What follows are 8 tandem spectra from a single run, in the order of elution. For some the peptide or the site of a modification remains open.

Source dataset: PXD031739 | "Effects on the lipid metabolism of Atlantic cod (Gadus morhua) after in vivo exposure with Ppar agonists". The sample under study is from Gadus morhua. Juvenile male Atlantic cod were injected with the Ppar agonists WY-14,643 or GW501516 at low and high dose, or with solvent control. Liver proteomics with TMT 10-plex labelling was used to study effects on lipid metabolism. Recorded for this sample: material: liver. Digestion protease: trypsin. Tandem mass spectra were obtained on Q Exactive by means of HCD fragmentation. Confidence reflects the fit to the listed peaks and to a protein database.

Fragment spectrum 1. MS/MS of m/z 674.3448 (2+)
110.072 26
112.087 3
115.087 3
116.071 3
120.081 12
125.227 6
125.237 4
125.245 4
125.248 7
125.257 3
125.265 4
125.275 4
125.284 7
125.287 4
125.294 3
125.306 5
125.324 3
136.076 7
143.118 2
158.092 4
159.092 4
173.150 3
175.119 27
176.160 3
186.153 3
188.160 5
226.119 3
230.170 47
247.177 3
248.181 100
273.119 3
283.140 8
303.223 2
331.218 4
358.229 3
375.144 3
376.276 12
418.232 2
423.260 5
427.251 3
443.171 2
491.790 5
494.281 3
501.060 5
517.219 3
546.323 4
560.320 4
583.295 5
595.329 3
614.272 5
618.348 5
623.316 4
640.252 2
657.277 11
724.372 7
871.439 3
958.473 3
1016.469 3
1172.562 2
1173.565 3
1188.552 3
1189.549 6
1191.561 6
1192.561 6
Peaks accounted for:
175.12 → y(1) +R
623.32 → y(5)
1016.47 → y(8) +YTE
331.22 → b(1) +[+229.1629]-T
494.28 → b(2) +Y
595.33 → b(3) +T
724.37 → b(4) +E
871.44 → b(5) +F
958.47 → b(6) +S
1172.56 → b(8) +VD
158.09 → y(1)-NH3
273.12 → y(2)-NH3
303.22 → a(1)
112.09 → imm R-NH3
120.08 → imm F
136.08 → imm Y
230.17 → intact tag
1173.57 → b(8) 13C
Assignment: [+229.1629]-TYTEFSVDR via the M+1 peak (prob. 99%)
Modified residues: a TMT 6/10/11-plex tag on the N-terminus
Intensity explained: 30%
Protein's organism: Gadus morhua

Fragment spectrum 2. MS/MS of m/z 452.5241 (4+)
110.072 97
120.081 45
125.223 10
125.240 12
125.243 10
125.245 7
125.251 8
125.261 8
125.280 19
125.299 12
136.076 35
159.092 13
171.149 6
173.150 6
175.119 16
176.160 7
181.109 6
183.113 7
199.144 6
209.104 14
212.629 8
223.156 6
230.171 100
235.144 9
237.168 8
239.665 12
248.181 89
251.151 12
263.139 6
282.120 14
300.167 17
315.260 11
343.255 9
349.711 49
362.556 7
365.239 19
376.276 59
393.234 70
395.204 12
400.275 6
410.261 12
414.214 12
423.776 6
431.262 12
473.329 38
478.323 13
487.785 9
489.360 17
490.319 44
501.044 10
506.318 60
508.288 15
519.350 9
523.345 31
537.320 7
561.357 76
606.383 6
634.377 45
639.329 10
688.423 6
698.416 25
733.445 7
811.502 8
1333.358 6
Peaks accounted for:
376.28 → y(1) +K[+229.1629]
490.32 → y(2) +N
561.36 → y(3) +A
698.42 → y(4) +H
349.71 → y(4) 2+
811.50 → y(5) +L
487.79 → y(6) 2+ +Y
537.32 → y(7) 2+ +V
393.23 → b(1) +[+229.1629]-Y
506.32 → b(2) +I
634.38 → b(3) +Q
733.45 → b(4) +V
365.24 → a(1)
478.32 → a(2)
606.38 → a(3)
171.15 → VV-CO internal
181.11 → HA-CO internal
199.14 → VV internal
209.10 → HA internal
223.16 → LH-CO internal
235.14 → VY-CO internal
251.15 → LH internal
263.14 → VY internal
414.21 → YLH internal
110.07 → imm H
136.08 → imm Y
230.17 → intact tag
Assignment: [+229.1629]-YIQVVYLHANK[+229.1629] via the M+1 peak (prob. 99%)
Modified residues: a TMT 6/10/11-plex tag on the N-terminus and a TMT 6/10/11-plex tag on K11
Intensity explained: 60%
Protein's organism: Gadus morhua

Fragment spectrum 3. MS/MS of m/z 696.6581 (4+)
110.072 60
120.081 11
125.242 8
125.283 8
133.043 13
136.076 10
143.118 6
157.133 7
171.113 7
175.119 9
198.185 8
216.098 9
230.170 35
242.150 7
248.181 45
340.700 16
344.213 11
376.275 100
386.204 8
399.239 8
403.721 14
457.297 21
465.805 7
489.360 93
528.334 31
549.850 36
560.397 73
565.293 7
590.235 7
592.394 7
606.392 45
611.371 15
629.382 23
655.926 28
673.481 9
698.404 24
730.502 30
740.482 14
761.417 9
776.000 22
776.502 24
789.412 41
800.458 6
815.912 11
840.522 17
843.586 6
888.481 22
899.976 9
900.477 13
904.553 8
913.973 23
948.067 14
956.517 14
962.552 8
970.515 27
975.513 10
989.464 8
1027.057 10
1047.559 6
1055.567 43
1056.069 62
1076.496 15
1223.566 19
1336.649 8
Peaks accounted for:
376.28 → y(1) +K[+229.1629]
489.36 → y(2) +L
560.40 → y(3) +A
673.48 → y(4) +L
730.50 → y(5) +G
843.59 → y(6) +L
740.48 → y(12) 2+
776.00 → y(13) 2+ +A
840.52 → y(14) 2+ +E
904.55 → y(15) 2+ +Q
948.07 → y(16) 2+ +S
344.21 → b(1) +[+229.1629]-N
457.30 → b(2) +L
528.33 → b(3) +A
629.38 → b(4) +T
789.41 → b(5) +C[+57.0215]
888.48 → b(6) +V
975.51 → b(7) +S
815.91 → b(13) 2+
913.97 → b(15) 2+ +PV
970.52 → b(16) 2+ +L
1027.06 → b(17) 2+ +L
1055.57 → b(18) 2+ +G
611.37 → b(4)-H2O
761.42 → a(5)
143.12 → LG-CO internal
171.11 → LG internal
216.10 → SQ internal
242.15 → GLA internal
133.04 → imm C(cam)
230.17 → intact tag
776.50 → y(13) 2+ 13C
1056.07 → b(18) 2+ 13C
Assignment: [+229.1629]-NLATC[+57.0215]VSQEAGNRPVLLGLALK[+229.1629] via the M+1 peak (prob. 99%)
Modified residues: a TMT 6/10/11-plex tag on the N-terminus, carbamidomethylation on C5 and a TMT 6/10/11-plex tag on K22
Intensity explained: 64%
Protein's organism: Gadus morhua

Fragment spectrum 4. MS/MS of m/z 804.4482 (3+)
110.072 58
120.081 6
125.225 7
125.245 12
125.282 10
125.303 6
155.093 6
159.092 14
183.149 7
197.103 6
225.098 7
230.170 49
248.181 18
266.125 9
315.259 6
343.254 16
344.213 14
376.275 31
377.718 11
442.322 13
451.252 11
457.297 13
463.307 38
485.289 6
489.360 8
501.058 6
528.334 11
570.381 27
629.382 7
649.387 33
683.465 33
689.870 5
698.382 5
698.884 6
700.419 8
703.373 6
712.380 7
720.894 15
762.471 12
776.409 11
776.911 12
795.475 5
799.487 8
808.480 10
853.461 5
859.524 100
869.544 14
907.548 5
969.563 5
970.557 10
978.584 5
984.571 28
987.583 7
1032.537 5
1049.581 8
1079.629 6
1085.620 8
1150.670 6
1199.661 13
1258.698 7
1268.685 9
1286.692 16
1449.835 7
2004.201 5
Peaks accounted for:
376.28 → y(1) +K[+229.1629]
463.31 → y(2) +S
649.39 → y(3) +W
762.47 → y(4) +L
859.52 → y(5) +P
987.58 → y(6) +Q
343.25 → b(1) +[+229.1629]-L
442.32 → b(2) +V
570.38 → b(3) +Q
683.47 → b(4) +L
869.54 → b(5) +W
984.57 → b(6) +D
1085.62 → b(7) +T
1199.66 → b(8) +N
1286.69 → b(9) +S
712.38 → b(10) 2+ +H
776.41 → b(11) 2+ +Q
969.56 → y(6)-H2O
970.56 → y(6)-NH3
485.29 → y(6)-H2O 2+
1268.69 → b(9)-H2O
703.37 → b(10)-H2O 2+
315.26 → a(1)
1258.70 → a(9)
197.10 → SH-CO internal
225.10 → SH internal
266.13 → HQ internal
110.07 → imm H
159.09 → imm W
230.17 → intact tag
776.91 → b(11) 2+ 13C
Assignment: [+229.1629]-LVQLWDTNSHQPLWSK[+229.1629] via the M+1 peak (prob. 99%)
Modified residues: a TMT 6/10/11-plex tag on the N-terminus and a TMT 6/10/11-plex tag on K16
Intensity explained: 70%

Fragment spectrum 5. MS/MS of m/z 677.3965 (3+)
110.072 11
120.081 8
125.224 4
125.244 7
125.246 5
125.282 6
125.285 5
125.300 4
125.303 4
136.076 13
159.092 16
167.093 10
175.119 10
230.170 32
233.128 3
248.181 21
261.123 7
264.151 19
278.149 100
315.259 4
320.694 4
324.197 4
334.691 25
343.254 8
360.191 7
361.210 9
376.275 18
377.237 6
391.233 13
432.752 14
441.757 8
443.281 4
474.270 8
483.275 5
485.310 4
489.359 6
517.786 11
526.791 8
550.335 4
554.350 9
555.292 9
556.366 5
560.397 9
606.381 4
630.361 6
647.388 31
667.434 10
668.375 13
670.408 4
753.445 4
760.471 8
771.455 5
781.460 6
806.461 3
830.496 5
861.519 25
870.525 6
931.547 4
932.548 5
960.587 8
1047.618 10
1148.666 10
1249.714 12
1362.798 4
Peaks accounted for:
175.12 → y(1) +R
550.34 → y(4) +YVL
647.39 → y(5) +P
324.20 → y(5) 2+
760.47 → y(6) +L
861.52 → y(7) +T
960.59 → y(8) +V
1047.62 → y(9) +S
1148.67 → y(10) +T
1249.71 → y(11) +T
1362.80 → y(12) +L
361.21 → b(1) +[+229.1629]-M
555.29 → b(2) +H[+57.0215]
278.15 → b(2) 2+
668.38 → b(3) +L
334.69 → b(3) 2+
781.46 → b(4) +L
391.23 → b(4) 2+
441.76 → b(5) 2+ +T
630.36 → y(5)-NH3
432.75 → b(5)-H2O 2+
483.28 → b(6)-H2O 2+
526.79 → b(7)-H2O 2+
233.13 → PY-CO internal
261.12 → PY internal
360.19 → PYV internal
110.07 → imm H
136.08 → imm Y
230.17 → intact tag
Assignment: [+229.1629]-MH[+57.0215]LLTTSVTLPYVLR (prob. 75%)

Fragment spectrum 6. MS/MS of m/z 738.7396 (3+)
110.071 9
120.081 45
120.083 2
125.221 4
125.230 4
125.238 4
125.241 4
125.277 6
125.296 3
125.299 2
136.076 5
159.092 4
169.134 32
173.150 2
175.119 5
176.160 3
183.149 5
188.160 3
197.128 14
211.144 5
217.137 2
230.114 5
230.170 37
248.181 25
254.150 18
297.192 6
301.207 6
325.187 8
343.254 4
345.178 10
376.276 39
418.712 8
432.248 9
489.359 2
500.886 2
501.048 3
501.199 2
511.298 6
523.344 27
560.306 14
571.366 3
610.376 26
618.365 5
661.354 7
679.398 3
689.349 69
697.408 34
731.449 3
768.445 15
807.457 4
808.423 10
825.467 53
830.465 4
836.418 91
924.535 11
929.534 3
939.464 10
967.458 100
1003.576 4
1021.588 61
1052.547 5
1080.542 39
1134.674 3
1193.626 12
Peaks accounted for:
376.28 → y(1) +K[+229.1629]
523.34 → y(2) +F
610.38 → y(3) +S
697.41 → y(4) +S
768.45 → y(5) +A
825.47 → y(6) +G
924.54 → y(7) +V
1021.59 → y(8) +P
511.30 → y(8) 2+
1134.67 → y(9) +L
301.21 → b(1) +[+229.1629]-A
432.25 → b(2) +M
560.31 → b(3) +Q
689.35 → b(4) +E
836.42 → b(5) +F
967.46 → b(6) +M
1080.54 → b(7) +I
1193.63 → b(8) +L
679.40 → y(4)-H2O
807.46 → y(6)-H2O
1003.58 → y(8)-H2O
661.35 → a(4)
808.42 → a(5)
939.46 → a(6)
1052.55 → a(7)
169.13 → PV-CO internal
183.15 → LP-CO internal
197.13 → PV internal
211.14 → LP internal
254.15 → PVG internal
325.19 → PVGA internal
120.08 → imm F
230.17 → intact tag
Assignment: [+229.1629]-AMQEFMILPVGASSFK[+229.1629] (prob. 99%)
Modified residues: a TMT 6/10/11-plex tag on the N-terminus and a TMT 6/10/11-plex tag on K16
Intensity explained: 85%
Protein's organism: Gadus morhua
Specificity: one end was not made by the enzyme

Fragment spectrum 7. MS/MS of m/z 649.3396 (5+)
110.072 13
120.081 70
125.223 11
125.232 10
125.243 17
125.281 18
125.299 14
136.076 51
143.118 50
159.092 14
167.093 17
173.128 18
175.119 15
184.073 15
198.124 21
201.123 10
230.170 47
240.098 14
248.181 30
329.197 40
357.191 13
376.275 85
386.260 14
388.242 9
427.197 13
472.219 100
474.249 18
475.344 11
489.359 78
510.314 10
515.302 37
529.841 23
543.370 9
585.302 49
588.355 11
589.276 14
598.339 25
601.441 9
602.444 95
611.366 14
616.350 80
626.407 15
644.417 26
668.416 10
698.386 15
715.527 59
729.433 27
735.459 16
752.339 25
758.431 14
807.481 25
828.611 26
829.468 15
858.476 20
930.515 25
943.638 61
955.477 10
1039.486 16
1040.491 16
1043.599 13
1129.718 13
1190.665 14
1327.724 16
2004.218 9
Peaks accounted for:
175.12 → y(1) +R
510.31 → y(4) +HVV
611.37 → y(5) +T
758.43 → y(6) +F
829.47 → y(7) +A
930.52 → y(8) +T
1043.60 → y(9) +L
1190.67 → y(10) +F
1327.72 → y(11) +H
955.48 → y(15) 2+
386.26 → b(2) +[+229.1629]-GV
515.30 → b(3) +E
616.35 → b(4) +T
729.43 → b(5) +I
858.48 → b(6) +E
598.34 → b(4)-H2O
588.36 → a(4)
110.07 → imm H
120.08 → imm F
230.17 → intact tag
Assignment: [+229.1629]-GVETIEQFSLDLC[+57.0215]H[+57.0215]HFLTAFTHVVR (prob. 65%)

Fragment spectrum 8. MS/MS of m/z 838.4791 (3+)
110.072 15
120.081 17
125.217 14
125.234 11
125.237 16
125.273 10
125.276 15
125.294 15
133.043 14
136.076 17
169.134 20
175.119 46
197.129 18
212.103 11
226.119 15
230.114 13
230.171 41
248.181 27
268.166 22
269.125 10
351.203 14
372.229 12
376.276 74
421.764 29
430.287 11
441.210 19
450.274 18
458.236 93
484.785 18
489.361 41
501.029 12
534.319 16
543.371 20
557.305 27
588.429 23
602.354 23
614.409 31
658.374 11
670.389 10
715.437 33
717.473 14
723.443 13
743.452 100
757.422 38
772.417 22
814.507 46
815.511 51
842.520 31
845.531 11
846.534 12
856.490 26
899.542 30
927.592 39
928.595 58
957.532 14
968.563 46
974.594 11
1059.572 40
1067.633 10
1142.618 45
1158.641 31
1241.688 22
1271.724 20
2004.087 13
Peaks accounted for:
175.12 → y(1) +R
458.24 → y(4) +PAD
557.31 → y(5) +V
670.39 → y(6) +L
757.42 → y(7) +S
856.49 → y(8) +V
957.53 → y(9) +T
1142.62 → y(11) +GQ
1241.69 → y(12) +V
430.29 → b(2) +[+229.1629]-SI
543.37 → b(3) +L
614.41 → b(4) +A
743.45 → b(5) +E
842.52 → b(6) +V
899.54 → b(7) +G
1059.57 → b(8) +C[+57.0215]
1158.64 → b(9) +V
1271.72 → b(10) +I
441.21 → y(4)-NH3
268.17 → VPA internal
133.04 → imm C(cam)
230.17 → intact tag
Assignment: [+229.1629]-SILAEVGC[+57.0215]VIVGQTVSLVPADR via the M+1 peak (prob. 90%)
Modified residues: a TMT 6/10/11-plex tag on the N-terminus and carbamidomethylation on C8
Intensity explained: 44%
Protein's organism: Gadus morhua